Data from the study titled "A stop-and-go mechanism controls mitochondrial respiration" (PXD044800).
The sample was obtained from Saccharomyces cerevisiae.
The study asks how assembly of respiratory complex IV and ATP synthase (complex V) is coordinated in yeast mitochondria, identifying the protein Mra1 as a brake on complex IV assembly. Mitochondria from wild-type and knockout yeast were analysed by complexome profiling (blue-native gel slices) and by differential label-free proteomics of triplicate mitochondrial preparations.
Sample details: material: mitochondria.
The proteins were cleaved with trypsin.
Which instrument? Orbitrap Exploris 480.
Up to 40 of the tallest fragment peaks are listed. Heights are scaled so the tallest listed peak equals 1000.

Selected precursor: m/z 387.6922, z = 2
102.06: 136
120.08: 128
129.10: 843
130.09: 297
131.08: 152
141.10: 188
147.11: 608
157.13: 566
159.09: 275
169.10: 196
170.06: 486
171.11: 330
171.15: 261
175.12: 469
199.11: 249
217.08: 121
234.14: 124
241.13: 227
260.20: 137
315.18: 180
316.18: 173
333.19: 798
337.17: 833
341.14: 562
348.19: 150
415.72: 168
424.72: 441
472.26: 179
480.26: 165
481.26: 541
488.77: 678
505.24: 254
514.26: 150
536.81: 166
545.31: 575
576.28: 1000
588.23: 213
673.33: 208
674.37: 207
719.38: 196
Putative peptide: TPAGDWK
Estimated probability: 99%
Modified residues: none
Molecular formula: C35H51N9O11
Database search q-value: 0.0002
Organism: Saccharomyces cerevisiae
Measured neutral mass: 773.370 Da
Residues whose order the peaks leave open: G4-D5
Peak assignments:
147.11 y1
333.19 y2
505.24 y4
576.28 y5
673.33 y6
337.17 y6++
199.11 b2
129.10 y1-H2O
130.09 y1-NH3
171.11 a2
341.14 int. PAGD
159.09 immonium W